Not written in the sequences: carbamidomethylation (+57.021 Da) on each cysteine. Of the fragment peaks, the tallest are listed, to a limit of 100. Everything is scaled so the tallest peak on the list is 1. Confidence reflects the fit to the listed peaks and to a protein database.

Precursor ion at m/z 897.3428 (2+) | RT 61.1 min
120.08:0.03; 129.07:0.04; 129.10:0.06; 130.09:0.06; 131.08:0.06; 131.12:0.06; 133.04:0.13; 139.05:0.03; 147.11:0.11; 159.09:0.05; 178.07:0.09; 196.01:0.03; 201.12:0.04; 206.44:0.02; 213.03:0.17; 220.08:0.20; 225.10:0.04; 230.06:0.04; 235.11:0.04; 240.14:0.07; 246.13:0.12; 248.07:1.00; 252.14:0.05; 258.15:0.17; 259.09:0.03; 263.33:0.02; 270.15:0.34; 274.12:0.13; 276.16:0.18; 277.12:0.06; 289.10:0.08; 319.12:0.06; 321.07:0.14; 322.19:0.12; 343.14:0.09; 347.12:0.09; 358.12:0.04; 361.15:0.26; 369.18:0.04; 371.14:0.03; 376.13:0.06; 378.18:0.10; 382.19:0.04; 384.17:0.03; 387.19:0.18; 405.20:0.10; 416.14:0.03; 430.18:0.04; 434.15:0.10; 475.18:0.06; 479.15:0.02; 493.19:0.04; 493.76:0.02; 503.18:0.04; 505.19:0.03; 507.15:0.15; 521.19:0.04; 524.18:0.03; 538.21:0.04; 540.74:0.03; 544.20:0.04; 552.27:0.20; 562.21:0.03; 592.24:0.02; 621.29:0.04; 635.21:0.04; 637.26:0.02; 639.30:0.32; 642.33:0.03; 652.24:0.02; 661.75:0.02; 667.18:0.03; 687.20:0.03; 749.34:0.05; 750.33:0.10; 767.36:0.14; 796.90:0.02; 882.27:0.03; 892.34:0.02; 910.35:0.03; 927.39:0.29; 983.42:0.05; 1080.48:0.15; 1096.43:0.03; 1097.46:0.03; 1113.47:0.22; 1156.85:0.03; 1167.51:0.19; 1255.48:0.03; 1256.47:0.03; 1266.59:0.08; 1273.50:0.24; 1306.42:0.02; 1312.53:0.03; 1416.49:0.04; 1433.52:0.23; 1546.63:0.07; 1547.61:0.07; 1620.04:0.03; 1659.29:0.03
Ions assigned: Imm-F at 120.08 | y1-H2O at 129.10 | y1-NH3 at 130.09 | Imm-C(cam) at 133.04 | y1 at 147.11 | Imm-W at 159.09 | a2 at 220.08 | b2-H2O at 230.06 | internal-SF at 235.11 | internal-CL-CO at 246.13 | b2 at 248.07 | y2-H2O at 258.15 | internal-EE at 259.09 | internal-CL at 274.12 | y2 at 276.16 | internal-FE at 277.12 | internal-CQ at 289.10 | internal-CW-CO at 319.12 | internal-CC at 321.07 | b3-H2O at 343.14 | internal-CW at 347.12 | internal-CQS-H2O at 358.12 | b3 at 361.15 | internal-CQS at 376.13 | y3-H2O at 387.19 | y3 at 405.20 | internal-CLC at 434.15 | internal-WCQ at 475.18 | a4 at 493.19 | b4-H2O at 503.18 | internal-CCW at 507.15 | b4 at 521.19 | y4 at 552.27 | internal-WCQS at 562.21 | y5-H2O at 621.29 | internal-CWCQ at 635.21 | y9++ at 637.26 | y5 at 639.30 | internal-CCWC at 667.18 | y6-H2O at 749.34 | y6-NH3 at 750.33 | y6 at 767.36 | y7-NH3 at 910.35 | y7 at 927.39 | y8 at 1113.47 | y9-NH3 at 1256.47 | y9 at 1273.50 | y10 at 1433.52 | y11 at 1546.63
Candidates:
* SCLCCWCQSFEEK (99%)
Elemental formula: C73H108N20O25S4
Calculated mass: 1792.6677 Da
Explained intensity: 69%
Backbone bonds with an ion: 11 of 12
Species: Homo sapiens
Residues whose order the peaks leave open: S1-C2

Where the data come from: The sample under study is from Homo sapiens. The proteins were cleaved with trypsin. How were the ions fragmented? By HCD.